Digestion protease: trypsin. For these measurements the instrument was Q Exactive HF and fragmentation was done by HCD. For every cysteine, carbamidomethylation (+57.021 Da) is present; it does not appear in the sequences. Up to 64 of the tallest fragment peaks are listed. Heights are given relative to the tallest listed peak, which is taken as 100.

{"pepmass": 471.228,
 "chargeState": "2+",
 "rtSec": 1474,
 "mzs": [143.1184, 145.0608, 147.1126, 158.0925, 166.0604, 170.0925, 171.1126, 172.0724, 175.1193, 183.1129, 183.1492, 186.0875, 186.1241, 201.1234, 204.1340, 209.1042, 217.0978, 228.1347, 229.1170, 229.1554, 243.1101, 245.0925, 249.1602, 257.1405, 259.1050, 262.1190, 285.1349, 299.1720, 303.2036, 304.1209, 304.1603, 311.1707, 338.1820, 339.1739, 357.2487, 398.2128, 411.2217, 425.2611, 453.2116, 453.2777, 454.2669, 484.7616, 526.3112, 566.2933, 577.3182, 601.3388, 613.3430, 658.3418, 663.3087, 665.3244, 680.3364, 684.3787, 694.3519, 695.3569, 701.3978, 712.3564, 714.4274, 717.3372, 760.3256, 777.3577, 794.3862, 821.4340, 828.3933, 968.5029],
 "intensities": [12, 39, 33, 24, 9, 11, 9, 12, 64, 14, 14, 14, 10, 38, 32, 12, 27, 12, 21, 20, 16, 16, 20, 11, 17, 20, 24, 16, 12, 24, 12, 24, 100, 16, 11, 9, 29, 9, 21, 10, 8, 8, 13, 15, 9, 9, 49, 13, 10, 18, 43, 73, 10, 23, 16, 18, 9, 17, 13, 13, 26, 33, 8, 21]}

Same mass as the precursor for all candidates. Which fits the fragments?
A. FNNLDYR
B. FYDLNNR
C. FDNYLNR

A, sequence FNNLDYR. b and y ions matched in the spectrum: 7 for A, 2 for B and 2 for C.

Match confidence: 0.99
Fragment ions: 158.0925: y1-NH3, 175.1193: y1, 245.0925: b2-NH3, 262.1190: b2, 338.1820: y2, 453.2116: y3, 566.2933: y4, 663.3087: y5-NH3, 680.3364: y5, 777.3577: y6-NH3, 794.3862: y6
Likely interfering peptide: SGNALFHASTLHR [z=3] - 145.0608: b2, 259.1050: b3, 425.2611: y3, 526.3112: y4, 613.3430: y5, 684.3787: y6, 821.4340: y7, 968.5029: y8